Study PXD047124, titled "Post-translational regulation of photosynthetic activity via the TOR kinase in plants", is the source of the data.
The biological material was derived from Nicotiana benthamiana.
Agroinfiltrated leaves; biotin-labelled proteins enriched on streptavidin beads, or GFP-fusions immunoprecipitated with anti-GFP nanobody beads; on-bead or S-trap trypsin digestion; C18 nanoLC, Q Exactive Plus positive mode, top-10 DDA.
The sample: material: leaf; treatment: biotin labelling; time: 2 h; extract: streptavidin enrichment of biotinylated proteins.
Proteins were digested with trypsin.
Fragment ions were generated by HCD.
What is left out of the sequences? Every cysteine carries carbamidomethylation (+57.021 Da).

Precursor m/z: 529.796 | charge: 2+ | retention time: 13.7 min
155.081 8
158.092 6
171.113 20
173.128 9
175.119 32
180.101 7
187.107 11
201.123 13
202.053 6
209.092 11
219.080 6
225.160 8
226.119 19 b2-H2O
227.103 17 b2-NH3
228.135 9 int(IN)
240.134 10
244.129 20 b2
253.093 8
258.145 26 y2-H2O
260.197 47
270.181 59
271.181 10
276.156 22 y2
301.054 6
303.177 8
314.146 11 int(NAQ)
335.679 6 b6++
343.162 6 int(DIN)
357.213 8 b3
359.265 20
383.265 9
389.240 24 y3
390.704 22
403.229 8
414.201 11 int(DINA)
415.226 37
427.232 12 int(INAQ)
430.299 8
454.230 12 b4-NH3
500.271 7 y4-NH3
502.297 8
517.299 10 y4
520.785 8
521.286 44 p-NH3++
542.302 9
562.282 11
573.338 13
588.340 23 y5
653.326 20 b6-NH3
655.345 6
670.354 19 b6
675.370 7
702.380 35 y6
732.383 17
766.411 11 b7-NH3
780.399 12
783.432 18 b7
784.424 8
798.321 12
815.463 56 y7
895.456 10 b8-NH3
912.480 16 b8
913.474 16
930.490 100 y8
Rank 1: KDINAQLEK, high, 99%
Share of listed intensity explained: 53% | Neutral mass: 1057.577 Da | Residues whose order the peaks leave open: none